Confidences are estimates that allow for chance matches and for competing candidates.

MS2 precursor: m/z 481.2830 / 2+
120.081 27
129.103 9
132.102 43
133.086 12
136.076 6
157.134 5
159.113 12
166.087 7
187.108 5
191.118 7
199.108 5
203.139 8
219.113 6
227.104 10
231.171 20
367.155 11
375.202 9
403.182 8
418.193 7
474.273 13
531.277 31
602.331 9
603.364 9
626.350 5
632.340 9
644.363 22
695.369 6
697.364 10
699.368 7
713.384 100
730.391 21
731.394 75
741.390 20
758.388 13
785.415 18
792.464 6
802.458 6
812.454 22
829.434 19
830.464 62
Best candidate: KSSDILSVL (confidence 0.99)
Mods: none
Molecular formula: C42H76N10O15
Theoretical neutral mass: 960.5492 Da
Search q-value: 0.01
Protein: Ras GTPase-activating-like protein IQGAP2 (IQGAP2, Q13576)
Precursor neutral mass: 960.551 Da
Order not fixed by the main ion series: K1-D4
Ion assignments:
132.102,y1
231.171,y2
418.193,b4
531.277,b5
644.363,b6
731.394,b7
830.464,b8
199.108,b2-NH3
626.350,b6-H2O
713.384,b7-H2O
812.454,b8-H2O
159.113,int(SV-CO)
187.108,int(SV)
403.182,int(SSDI)

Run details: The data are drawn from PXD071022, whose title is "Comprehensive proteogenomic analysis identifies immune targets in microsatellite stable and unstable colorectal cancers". Sample: Homo sapiens. Sample conditions: material: primary tumor tissue (colon); clinical group: gastrointestinal stromal tumor; extract: HLA class I peptides (W6/32 immunoprecipitation). No protease step here; the peptides were measured undigested. Measured on Orbitrap Ascend.